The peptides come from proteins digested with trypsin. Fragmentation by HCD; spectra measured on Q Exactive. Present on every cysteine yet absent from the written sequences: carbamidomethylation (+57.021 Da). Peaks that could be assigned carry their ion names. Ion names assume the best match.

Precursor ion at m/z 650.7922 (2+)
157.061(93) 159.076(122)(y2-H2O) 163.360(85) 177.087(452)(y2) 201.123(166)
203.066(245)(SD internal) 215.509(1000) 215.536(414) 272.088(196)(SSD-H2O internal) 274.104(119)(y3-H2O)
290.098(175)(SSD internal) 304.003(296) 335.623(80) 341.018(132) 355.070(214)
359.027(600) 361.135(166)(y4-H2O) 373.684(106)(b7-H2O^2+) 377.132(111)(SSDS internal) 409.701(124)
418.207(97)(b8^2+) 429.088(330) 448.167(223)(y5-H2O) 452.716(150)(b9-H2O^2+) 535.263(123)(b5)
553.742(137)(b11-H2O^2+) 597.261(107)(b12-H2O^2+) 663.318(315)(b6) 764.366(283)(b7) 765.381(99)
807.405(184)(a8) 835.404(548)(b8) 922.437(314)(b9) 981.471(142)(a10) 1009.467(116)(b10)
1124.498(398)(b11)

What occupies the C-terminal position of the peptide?
Alanine (A)

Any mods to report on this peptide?
The answer is no.

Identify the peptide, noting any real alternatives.
GRGYTQTASSDSA (confident)

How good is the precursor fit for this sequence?
A theoretical m/z of 650.7918 puts the error at +0.6 ppm.

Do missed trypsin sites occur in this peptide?
Missed sites: 1, after R2.

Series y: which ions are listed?
y2.